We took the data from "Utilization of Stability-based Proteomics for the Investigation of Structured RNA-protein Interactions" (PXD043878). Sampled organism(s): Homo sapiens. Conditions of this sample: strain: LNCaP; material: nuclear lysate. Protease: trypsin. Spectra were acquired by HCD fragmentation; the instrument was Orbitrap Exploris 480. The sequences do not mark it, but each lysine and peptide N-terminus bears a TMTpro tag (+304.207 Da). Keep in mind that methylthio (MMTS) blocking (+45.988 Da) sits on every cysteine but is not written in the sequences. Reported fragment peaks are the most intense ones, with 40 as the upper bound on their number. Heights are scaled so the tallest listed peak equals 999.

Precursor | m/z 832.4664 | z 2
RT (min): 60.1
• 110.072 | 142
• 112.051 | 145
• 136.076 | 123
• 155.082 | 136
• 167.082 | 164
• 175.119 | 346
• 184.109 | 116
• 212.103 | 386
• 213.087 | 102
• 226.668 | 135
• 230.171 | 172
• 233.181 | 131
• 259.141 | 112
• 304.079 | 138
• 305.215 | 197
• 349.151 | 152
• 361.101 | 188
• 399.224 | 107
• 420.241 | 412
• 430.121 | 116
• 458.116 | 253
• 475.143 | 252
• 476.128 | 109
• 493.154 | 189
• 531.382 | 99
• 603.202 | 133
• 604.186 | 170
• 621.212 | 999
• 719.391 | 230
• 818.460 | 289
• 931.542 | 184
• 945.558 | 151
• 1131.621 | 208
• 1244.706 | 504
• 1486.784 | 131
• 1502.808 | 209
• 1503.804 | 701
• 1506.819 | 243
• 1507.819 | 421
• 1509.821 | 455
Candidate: DIGEVILVGGMTR
Match confidence: very strong, 99%
Other contenders: nothing close
PTMs: only the fixed ones | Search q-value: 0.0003 | Organism: Homo sapiens | Cleavage: one end was not made by the enzyme | Residues whose order the peaks leave open: G3-E4, L7-T12
Matched peaks: y1 (175.119), y9 (945.558), y11 (1131.621), y12 (1244.706), b1 (420.241), b4 (719.391), b5 (818.460), b6 (931.542), y2-NH3 (259.141), internal IGEV (399.224), cleaved tag (305.215)